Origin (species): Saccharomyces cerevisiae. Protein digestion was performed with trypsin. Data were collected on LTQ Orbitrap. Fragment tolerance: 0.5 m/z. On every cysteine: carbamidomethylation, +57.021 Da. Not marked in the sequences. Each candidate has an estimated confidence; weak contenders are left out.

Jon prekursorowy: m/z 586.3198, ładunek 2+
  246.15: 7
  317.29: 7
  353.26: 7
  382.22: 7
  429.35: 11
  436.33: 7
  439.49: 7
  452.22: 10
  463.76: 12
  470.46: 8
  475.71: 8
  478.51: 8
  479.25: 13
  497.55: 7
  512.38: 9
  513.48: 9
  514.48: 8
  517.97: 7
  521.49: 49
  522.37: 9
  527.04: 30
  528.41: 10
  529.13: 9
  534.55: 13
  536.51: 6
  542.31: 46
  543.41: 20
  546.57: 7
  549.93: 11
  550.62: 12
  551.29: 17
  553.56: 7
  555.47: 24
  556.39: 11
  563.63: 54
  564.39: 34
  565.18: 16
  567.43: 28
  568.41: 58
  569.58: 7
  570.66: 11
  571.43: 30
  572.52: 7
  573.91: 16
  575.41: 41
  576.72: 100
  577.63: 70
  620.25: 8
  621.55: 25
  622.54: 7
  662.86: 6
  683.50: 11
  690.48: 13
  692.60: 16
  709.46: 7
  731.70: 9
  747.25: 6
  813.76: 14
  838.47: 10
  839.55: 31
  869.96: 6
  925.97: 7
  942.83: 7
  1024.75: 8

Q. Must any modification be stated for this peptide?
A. Yes, list a heavy SILAC label on R11.

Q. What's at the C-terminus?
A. Arginine, R.

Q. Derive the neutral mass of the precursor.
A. Mass (neutral) 1170.625 Da, computed as (m/z − 1.00728) × 2.

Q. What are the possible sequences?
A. FGQFAANLAAR[+6.0201] (confidence 99%)

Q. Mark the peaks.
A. 436.33 is y4+, 550.62 is y5+, 621.55 is y6+, 692.60 is y7+, 839.55 is y8+, 1024.75 is y10+, 551.29 is b5+

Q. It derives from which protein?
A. Alanine/arginine aminopeptidase (AAP1, P37898), residues 225 to 235.

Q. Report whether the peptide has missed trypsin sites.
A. Zero missed sites.

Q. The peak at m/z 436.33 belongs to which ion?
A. m/z 436.33 is labelled y4+, which refers to the last 4 residues (LAAR), charge 1+.